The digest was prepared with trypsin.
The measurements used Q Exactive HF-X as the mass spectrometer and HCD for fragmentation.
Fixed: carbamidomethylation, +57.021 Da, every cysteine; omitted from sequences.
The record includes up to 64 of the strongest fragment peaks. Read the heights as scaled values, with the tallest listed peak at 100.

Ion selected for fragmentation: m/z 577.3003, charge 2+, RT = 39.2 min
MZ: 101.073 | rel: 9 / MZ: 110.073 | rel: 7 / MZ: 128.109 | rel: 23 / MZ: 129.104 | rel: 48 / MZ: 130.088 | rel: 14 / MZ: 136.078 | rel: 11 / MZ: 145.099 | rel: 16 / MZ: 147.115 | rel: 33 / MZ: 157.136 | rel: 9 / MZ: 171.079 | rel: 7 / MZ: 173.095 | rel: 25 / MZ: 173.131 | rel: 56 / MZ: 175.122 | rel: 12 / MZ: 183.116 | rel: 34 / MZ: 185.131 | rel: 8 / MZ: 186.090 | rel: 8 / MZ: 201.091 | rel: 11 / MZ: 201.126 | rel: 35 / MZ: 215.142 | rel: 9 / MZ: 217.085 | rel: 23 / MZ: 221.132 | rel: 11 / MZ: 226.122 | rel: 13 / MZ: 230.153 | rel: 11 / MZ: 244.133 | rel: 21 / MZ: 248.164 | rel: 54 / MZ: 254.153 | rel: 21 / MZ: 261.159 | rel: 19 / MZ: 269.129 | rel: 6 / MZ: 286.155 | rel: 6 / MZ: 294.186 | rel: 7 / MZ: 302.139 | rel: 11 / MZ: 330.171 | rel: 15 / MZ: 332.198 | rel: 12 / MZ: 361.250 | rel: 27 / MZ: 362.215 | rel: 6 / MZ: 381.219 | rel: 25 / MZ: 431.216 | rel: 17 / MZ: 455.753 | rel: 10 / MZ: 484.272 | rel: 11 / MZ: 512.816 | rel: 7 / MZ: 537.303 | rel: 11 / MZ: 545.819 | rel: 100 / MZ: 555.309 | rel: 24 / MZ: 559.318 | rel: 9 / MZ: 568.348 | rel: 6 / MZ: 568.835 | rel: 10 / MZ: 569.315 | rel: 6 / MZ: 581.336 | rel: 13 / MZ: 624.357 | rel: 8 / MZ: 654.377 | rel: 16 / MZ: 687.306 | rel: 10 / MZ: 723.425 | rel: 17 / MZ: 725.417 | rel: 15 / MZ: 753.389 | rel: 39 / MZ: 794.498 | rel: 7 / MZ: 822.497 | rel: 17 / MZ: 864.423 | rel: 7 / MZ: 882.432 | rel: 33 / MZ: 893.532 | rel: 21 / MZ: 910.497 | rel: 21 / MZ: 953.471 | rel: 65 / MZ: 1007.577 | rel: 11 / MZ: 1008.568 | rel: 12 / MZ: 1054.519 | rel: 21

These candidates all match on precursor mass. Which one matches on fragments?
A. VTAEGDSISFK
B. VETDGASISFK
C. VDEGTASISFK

The answer is A. Matched b and y ions per candidate: 9 for A, 6 for B and 5 for C.

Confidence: high, 99%
Explained peaks: 129.104 [y_1-H2O], 130.088 [y_1-NH3], 147.115 [y_1], 173.131 [a_2], 183.116 [b_2-H2O], 201.126 [b_2], 254.153 [b_3-H2O], 294.186 [y_2], 302.139 [internal TAE], 381.219 [y_3], 581.336 [y_5], 753.389 [y_7], 864.423 [y_8-H2O], 882.432 [y_8], 953.471 [y_9], 1054.519 [y_10]
Looks chimeric with: QSSTTEAIGQAVAHTAR/3 at m/z 576.64, with 175.122 [y_1], 484.272 [y_4], 555.309 [y_5], 654.377 [y_6], 725.417 [y_7], 910.497 [y_9]